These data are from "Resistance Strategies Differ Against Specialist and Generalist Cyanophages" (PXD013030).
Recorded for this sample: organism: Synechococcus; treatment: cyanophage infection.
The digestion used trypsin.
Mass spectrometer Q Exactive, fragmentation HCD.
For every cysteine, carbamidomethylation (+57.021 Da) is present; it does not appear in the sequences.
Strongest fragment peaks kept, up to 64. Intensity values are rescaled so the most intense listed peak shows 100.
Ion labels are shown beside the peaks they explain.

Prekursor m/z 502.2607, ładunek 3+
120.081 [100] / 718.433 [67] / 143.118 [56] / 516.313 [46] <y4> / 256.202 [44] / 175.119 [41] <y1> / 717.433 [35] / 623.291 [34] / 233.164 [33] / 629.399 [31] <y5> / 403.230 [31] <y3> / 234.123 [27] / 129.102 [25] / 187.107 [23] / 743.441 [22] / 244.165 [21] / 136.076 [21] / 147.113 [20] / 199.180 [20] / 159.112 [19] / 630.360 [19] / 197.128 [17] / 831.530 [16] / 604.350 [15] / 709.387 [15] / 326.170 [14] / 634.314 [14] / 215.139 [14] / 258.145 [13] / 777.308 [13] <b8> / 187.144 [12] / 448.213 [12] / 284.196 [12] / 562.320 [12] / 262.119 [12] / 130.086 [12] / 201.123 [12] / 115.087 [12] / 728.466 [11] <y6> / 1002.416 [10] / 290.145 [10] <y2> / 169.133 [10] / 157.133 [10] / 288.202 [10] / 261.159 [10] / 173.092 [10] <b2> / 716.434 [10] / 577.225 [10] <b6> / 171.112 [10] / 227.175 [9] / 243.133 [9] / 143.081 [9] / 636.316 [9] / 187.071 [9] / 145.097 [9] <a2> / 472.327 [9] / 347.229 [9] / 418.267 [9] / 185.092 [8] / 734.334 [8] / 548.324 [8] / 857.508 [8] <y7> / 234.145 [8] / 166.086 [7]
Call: TAAAM(ox)DAEVLLLDR, 99%
PTMs: oxidation on M5
Formula: C63H109N17O23S
Monoisotopic mass: 1503.7603 Da
Error: -0.0 ppm
Share of listed intensity explained: 18%
Cleavages seen: 9 of 13
Order not fixed by the main ion series: T1-A2, A3-D6